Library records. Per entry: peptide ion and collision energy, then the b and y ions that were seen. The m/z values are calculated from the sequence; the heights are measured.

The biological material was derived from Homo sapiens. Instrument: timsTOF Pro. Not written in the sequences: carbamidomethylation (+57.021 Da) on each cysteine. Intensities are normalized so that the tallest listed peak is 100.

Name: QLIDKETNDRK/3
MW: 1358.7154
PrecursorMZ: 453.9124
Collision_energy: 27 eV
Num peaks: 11
303.214 73 y2
418.241 22 y3
445.738 54 y7++
503.252 65 y8++
532.284 46 y4
559.794 63 y9++
598.356 29 b5
616.336 46 y10++
633.331 42 y5
762.374 100 y6
1005.496 48 y8

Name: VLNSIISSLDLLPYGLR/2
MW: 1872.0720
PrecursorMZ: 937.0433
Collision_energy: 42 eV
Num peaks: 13
327.203 100 b3
414.235 62 b4
527.319 82 b5
605.341 47 y5
640.403 74 b6
718.425 74 y6
727.435 75 b7
927.551 57 b9
946.536 42 y8
1042.578 20 b10
1059.620 57 y9
1155.662 15 b11
1233.684 57 y11

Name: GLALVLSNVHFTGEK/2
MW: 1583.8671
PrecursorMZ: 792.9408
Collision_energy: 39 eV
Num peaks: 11
242.150 60 b3
333.177 19 y3
355.234 88 b4
454.302 95 b5
581.293 80 y5
718.352 80 y6
867.530 48 b9
931.463 31 y8
1018.495 65 y9
1131.579 76 y10
1230.648 100 y11

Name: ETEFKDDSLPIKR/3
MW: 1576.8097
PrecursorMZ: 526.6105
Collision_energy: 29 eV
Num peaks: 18
231.098 37 b2
303.214 39 y2
360.140 28 b3
416.298 54 y3
513.351 100 y4
536.311 22 y9++
609.846 39 y10++
626.435 42 y5
635.304 23 b5
674.367 36 y11++
713.467 15 y6
724.891 46 y12++
750.330 20 b6
828.494 15 y7
865.357 17 b7
943.521 31 y8
952.389 22 b8
1071.616 12 y9

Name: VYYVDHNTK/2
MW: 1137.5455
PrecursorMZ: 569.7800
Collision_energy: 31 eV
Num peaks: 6
362.203 51 y3
426.202 47 b3
499.262 84 y4
713.358 100 y6
876.421 82 y7
1039.484 22 y8

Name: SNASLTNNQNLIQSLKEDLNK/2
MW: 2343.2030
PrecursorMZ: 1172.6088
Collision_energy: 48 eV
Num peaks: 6
374.240 100 y3
1074.579 31 y9
1157.555 39 b11
1270.639 51 b12
1300.747 43 y11
1542.849 28 y13

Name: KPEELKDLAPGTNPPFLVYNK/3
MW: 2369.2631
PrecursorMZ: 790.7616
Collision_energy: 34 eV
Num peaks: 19
424.219 51 y3
489.276 59 y8++
512.787 100 b9++
523.287 45 y4
640.348 39 b12++
673.859 58 y12++
697.370 81 b13++
709.377 47 y13++
725.419 35 b6
745.896 66 b14++
783.440 62 y6
840.446 26 b7
880.493 12 y7
977.545 44 y8
1024.567 47 b9
1091.588 49 y9
1112.586 35 b20++
1249.658 37 y11
1393.732 6 b13

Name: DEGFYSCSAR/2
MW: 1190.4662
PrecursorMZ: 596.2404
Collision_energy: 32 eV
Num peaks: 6
302.098 54 b3
493.219 85 y4
580.251 56 y5
743.314 100 y6
890.383 58 y7
947.404 63 y8

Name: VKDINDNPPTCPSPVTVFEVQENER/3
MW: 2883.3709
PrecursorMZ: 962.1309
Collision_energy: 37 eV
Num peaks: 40
304.162 25 y2
338.156 70 y5++
418.204 46 y3
456.282 49 b4
497.254 73 b9++
525.746 64 y8++
547.247 65 y4
570.325 28 b5
575.280 39 y9++
625.804 48 y10++
627.793 61 b11++
675.306 41 y5
675.338 39 y11++
676.319 33 b12++
685.352 40 b6
719.835 29 b13++
723.865 40 y12++
768.362 61 b14++
774.374 41 y6
799.394 100 b7
815.907 86 y14++
817.896 61 b15++
895.923 70 y15++
896.447 31 b8
903.417 57 y7
917.954 43 b17++
993.500 21 b9
994.973 55 y17++
1043.499 57 y18++
1050.485 80 y8
1056.009 51 b19++
1094.548 35 b10
1105.544 38 b20++
1149.553 41 y9
1169.573 39 b21++
1215.056 59 y21++
1250.601 18 y10
1254.578 34 b11
1438.663 27 b13
1446.722 6 y12

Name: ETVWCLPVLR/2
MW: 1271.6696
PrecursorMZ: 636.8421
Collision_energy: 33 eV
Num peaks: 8
330.166 28 b3
484.324 75 y4
516.245 27 b4
597.408 32 y5
757.439 100 y6
789.360 4 b6
943.518 54 y7
1042.587 21 y8

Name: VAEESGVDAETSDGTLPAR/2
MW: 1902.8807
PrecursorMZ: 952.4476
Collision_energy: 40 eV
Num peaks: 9
573.251 10 b6
672.320 100 b7
816.421 24 y8
858.384 75 b9
917.469 75 y9
987.427 24 b10
1046.511 90 y10
1117.548 42 y11
1604.740 12 y16

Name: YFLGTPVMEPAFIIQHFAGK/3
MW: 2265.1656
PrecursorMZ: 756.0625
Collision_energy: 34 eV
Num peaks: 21
311.139 70 b2
422.240 35 y4
481.245 80 b4
530.801 54 y9++
559.299 46 y5
582.292 56 b5
614.846 96 y11++
679.367 97 y12++
687.357 39 y6
744.887 34 y13++
778.413 43 b7
800.441 75 y7
842.948 100 y15++
893.471 44 y16++
913.525 49 y8
921.982 34 y17++
922.974 67 b16++
978.524 60 y18++
1131.631 55 y10
1228.684 15 y11
1357.726 20 y12